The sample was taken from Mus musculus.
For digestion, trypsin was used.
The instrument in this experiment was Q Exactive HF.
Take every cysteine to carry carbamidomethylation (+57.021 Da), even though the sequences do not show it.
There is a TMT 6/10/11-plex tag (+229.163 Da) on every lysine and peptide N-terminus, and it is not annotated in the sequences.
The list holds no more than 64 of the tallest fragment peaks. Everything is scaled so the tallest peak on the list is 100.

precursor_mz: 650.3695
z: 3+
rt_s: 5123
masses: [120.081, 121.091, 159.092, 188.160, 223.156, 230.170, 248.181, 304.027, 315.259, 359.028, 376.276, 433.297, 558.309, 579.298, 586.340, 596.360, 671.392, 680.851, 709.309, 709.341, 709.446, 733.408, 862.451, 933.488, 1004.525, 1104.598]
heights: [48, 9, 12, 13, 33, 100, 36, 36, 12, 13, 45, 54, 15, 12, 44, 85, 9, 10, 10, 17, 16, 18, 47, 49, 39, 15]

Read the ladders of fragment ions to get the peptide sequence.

Precursor m/z 650.3695 at 3+ works out to 1948.087 Da neutral mass.

y ladder, read from the C-terminal end, beginning with water plus a proton (19.018):
y1 376.276: +357.258 = K(+229.16)
y2 433.297: +57.021 = G
y3 596.360: +163.063 = Y
y4 709.446: +113.086 = L/I
MH+ - last y ion: 1239.65 = residues not identified by this step

Starting from a proton (1.007), the b series reads from the N-terminus:
b ion 586.340: +585.333 = residues not identified by this step
b ion 733.408: +147.068 = F
b ion 862.451: +129.043 = E
b ion 933.488: +71.037 = A
b ion 1004.525: +71.037 = A

From b 1004.525, y 709.446 and the neutral mass: 236.13 = possibly H + V (order not shown)

These steps get as far as (585.333 Da)FEAA(236.13 Da)LYGK, leaving the gaps open. Read L as L or I.

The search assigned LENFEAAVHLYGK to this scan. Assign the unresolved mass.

- [+229.1629]-LEN: calculated 585.333, observed 585.333
- VH: calculated 236.127, observed 236.13
Its calculated mass is 1948.082 Da, and the precursor gives 1948.087.

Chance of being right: 99%
Fragment annotation:
tag ion 230.17
y3 596.36
y2 433.30
b6 933.49
Imm-F 120.08
b5 862.45
y1 376.28
b3 586.34
b7 1004.53
b4 733.41
y4 709.45
a1 315.26